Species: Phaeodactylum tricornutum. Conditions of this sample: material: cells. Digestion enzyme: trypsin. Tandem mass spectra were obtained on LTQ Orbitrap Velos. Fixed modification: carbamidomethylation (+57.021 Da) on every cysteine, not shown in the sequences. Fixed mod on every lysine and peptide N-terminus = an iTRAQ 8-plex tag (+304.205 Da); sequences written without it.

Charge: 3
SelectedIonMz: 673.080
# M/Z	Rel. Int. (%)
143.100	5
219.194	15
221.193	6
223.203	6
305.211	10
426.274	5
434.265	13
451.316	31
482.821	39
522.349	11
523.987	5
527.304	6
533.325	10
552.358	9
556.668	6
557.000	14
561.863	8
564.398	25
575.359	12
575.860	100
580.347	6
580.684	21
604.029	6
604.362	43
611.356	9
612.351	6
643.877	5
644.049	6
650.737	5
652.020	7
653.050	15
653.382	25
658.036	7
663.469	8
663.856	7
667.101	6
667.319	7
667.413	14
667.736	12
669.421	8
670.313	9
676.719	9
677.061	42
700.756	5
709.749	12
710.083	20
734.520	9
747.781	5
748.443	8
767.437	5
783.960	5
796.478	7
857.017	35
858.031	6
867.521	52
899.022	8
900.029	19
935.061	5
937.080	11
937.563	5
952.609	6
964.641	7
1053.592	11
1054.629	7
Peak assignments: y1 +K 451.316, y2 +A 522.349, y3 +F 669.421, y5 +PT 867.521, y5^2 434.265, y6 +W 1053.592, y6^2 527.304, b2^2 +NK 426.274, b3 +I 964.641, b3^2 482.821, b4^2 +W 575.860, b7^2 +PTF 748.443, b8^2 +A 783.960, precursor-17^3 667.413, cleaved tag 305.211
Peptide call: NKIWPTFAK
Reliability: 0.95
Calculated mass: 2016.2288 Da; Explained intensity: 37%; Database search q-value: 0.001; Precursor neutral mass: 2016.218 Da